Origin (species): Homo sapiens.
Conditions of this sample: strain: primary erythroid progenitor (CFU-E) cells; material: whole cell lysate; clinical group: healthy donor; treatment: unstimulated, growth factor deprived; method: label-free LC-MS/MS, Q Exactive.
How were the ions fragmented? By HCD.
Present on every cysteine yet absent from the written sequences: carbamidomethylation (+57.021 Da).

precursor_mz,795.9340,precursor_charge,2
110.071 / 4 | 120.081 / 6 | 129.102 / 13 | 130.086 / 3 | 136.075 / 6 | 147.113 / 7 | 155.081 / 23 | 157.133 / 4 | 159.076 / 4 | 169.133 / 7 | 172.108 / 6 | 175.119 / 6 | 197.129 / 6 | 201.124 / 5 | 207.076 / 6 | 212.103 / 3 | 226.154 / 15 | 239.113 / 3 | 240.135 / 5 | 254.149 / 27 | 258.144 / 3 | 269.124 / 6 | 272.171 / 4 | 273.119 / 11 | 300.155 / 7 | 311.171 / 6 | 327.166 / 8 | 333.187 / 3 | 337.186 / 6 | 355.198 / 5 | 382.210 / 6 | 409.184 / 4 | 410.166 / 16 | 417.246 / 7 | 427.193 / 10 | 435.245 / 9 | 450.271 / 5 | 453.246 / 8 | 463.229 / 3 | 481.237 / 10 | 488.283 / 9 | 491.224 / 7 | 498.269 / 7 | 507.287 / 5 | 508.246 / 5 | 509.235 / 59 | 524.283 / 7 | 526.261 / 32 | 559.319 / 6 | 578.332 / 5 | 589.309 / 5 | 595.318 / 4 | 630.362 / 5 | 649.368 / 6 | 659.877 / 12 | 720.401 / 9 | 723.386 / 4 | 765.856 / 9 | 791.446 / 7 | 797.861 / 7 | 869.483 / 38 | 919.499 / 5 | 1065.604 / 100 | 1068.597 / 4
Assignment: TGNPGVPVPAAAAAAAQK [99%]
Molecular formula: C69H115N21O22
Mass error: +0.6 ppm
Explained intensity: 71%
Protein: Muscleblind-like protein 1 (MBNL1, Q9NR56)
Protein positions: 158-175
Observed mass: 1589.853 Da
Fragment annotation: 129.102 = y1-H2O; 130.086 = y1-NH3; 147.113 = y1; 155.081 = internal PG; 159.076 = b2; 169.133 = internal VP-CO; 197.129 = internal VP; 212.103 = internal NP; 240.135 = internal PAA; 254.149 = internal PGV; 258.144 = y2-NH3; 269.124 = internal GNP; 273.119 = b3; 311.171 = internal PAAA; 382.210 = internal PAAAA; 409.184 = b5-H2O; 410.166 = b5-NH3; 417.246 = y4; 427.193 = b5; 435.245 = y10++; 450.271 = internal PGVPV; 453.246 = internal PAAAAA; 488.283 = y5; 498.269 = a6; 508.246 = b6-H2O; 509.235 = b6-NH3; 526.261 = b6; 559.319 = y6; 630.362 = y7; 659.877 = y15++; 869.483 = y10; 1065.604 = y12